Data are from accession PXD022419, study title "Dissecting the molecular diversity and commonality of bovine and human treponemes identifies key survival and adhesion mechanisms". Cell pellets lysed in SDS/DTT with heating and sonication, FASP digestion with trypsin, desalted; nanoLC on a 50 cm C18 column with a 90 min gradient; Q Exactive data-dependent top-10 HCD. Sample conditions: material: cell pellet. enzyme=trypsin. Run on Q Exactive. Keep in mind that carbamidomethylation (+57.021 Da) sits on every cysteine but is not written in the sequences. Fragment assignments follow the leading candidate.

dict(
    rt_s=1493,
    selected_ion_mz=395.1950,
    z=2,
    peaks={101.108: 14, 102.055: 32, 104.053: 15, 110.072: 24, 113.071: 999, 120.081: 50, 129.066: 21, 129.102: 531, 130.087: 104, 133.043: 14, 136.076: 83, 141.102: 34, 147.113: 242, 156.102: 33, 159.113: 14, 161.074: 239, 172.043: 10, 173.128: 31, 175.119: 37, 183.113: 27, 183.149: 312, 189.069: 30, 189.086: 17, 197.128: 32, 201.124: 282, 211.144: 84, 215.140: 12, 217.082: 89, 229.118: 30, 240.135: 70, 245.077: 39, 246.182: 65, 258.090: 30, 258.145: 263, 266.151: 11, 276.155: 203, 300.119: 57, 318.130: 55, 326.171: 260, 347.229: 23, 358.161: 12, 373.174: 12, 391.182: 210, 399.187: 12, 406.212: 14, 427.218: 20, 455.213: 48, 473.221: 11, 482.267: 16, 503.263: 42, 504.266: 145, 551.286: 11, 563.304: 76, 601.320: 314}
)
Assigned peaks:
* 147.113 = y1
* 276.155 = y2
* 391.182 = y3
* 504.266 = y4
* 601.320 = y5
* 189.069 = b2
* 129.102 = y1-H2O
* 130.087 = y1-NH3
* 258.145 = y2-H2O
* 373.174 = y3-H2O
* 161.074 = a2
* 326.171 = internal-PID
* 358.161 = internal-IDE
* 455.213 = internal-PIDE
* 101.108 = imm. K
* 102.055 = imm. E
* 104.053 = imm. M
Peptide: GMPIDEK (firm, 99%)
Modified residues: none | Elemental formula: C33H56N8O12S | Calculated monoisotopic mass: 788.3738 Da | Precursor mass error: +2.0 ppm | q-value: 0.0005 | Protein: Cytochrome bd ubiquinol oxidase subunit 2 (cydB, A0A0B7GYB8)